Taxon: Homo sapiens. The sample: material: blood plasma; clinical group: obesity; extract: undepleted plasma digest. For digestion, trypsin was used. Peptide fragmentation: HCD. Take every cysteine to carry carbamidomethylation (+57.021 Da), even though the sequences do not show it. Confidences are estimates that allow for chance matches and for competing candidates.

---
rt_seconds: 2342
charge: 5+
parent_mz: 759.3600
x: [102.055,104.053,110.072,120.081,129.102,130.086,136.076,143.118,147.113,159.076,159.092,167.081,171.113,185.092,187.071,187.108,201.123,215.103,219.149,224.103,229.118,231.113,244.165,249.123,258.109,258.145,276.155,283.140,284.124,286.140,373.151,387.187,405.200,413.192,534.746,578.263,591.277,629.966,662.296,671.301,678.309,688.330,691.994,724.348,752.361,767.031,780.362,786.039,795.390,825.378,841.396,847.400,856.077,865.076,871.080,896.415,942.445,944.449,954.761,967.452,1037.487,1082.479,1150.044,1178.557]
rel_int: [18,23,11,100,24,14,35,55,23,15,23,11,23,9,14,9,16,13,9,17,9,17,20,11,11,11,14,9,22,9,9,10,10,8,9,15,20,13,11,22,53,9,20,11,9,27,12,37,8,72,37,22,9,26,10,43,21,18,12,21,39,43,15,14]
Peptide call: LDTSRDGWHSWPIAHQWPQGPSAVDAAFSWEEK selected as M+1
Probability correct: 90%
Not ruled out: none
PTMs: none | Chemical formula: C173H239N47O51 | Precursor neutral mass: 3791.764 Da (M+1 peak) | Residues the ladder does not order: L1-D2, T3-D6, G7-H9, P12-Q16, P21-S22
Peaks accounted for: E immonium at 102.055, H immonium at 110.072, F immonium at 120.081, y(1)-H2O at 129.102, y(1)-NH3 at 130.086, internal-AV-CO at 143.118, y(1) at 147.113, internal-SA at 159.076, W immonium at 159.092, internal-PS-H2O at 167.081, internal-AV at 171.113, internal-PS at 185.092, internal-DA at 187.071, internal-VD-CO at 187.108, a(2) at 201.123, internal-VD at 215.103, b(2) at 229.118, internal-DAA at 258.109, y(2)-H2O at 258.145, y(2) at 276.155, internal-PQG at 283.140, internal-AVD at 286.140, y(3)-H2O at 387.187, y(3) at 405.200, y(6)^2+ at 413.192, b(9)^2+ at 534.746, b(10)^2+ at 578.263, y(4) at 591.277, b(16)^3+ at 629.966, b(11)-H2O^2+ at 662.296, b(11)^2+ at 671.301, y(5) at 678.309, b(6) at 688.330, b(17)^3+ at 691.994, b(18)^3+ at 724.348, b(19)^3+ at 767.031, b(20)^3+ at 786.039, y(6) at 825.378, b(22)^3+ at 847.400, b(23)^3+ at 871.080, y(7) at 896.415, b(25)^3+ at 942.445, b(16)^2+ at 944.449, y(8) at 967.452, b(17)^2+ at 1037.487, y(9) at 1082.479, b(19)^2+ at 1150.044, b(20)^2+ at 1178.557